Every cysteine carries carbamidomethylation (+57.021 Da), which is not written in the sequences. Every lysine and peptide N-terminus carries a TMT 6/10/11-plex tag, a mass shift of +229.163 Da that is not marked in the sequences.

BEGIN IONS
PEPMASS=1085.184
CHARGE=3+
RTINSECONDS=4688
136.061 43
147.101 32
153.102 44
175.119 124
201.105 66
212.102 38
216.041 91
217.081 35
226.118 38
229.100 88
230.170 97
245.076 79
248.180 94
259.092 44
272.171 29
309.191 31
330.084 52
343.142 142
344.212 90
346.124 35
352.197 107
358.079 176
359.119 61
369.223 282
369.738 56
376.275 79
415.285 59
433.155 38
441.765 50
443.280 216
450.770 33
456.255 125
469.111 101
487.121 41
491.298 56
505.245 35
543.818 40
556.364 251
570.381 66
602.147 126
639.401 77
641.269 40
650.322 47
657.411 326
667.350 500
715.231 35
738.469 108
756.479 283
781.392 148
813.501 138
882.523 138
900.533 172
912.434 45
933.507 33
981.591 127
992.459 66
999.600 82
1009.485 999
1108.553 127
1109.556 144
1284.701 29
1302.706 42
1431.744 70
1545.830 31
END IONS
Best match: NVLTVGSVSSEELDENY[+79.9663]VPMNPNSPPR
Confidence: secure, 99%
Competing matches: none
Chemical formula: C133[13C]4H219N35[15N]O51PS; Calculated monoisotopic mass: 3252.5213 Da; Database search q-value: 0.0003
Labelled peaks:
| m/z | ion |
|---|---|
| 175.119 | y1 |
| 201.105 | int PM-28 |
| 212.102 | int NP |
| 216.041 | Y(ph) immonium |
| 217.081 | int SE |
| 229.100 | int PM |
| 230.170 | whole tag |
| 245.076 | int DE |
| 259.092 | int EE |
| 272.171 | y2 |
| 330.084 | int NY[+79.9663]-28 |
| 343.142 | int PMN |
| 344.212 | b1 |
| 346.124 | int SEE |
| 352.197 | y3-17 |
| 358.079 | int NY[+79.9663] |
| 359.119 | int DEN |
| 369.223 | y3 |
| 415.285 | a2 |
| 433.155 | int SSEE |
| 443.280 | b2 |
| 456.255 | y4 |
| 469.111 | int ENY[+79.9663]-18 |
| 487.121 | int ENY[+79.9663] |
| 505.245 | y9^2+ |
| 556.364 | b3 |
| 602.147 | int DENY[+79.9663] |
| 639.401 | b4-18 |
| 641.269 | int PMNPNS |
| 650.322 | y6-17 |
| 657.411 | b4 |
| 667.350 | y6 |
| 738.469 | b5-18 |
| 756.479 | b5 |
| 781.392 | y7 |
| 813.501 | b6 |
| 882.523 | b7-18 |
| 900.533 | b7 |
| 912.434 | y8 |
| 981.591 | b8-18 |
| 992.459 | y9-17 |
| 999.600 | b8 |
| 1009.485 | y9 |
| 1108.553 | y10 |
| 1109.556 | y10 iso1 |
| 1284.701 | b11-18 |
| 1302.706 | b11 |
| 1431.744 | b12 |

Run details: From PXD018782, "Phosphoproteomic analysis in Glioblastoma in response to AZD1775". The sample originates from Homo sapiens. Sample details: strain: patient-derived xenograft line GBM12; material: glioblastoma xenograft tumour tissue; health: glioblastoma; method: TMT10plex labelling. For digestion, trypsin was used. MS2 fragmentation method: HCD.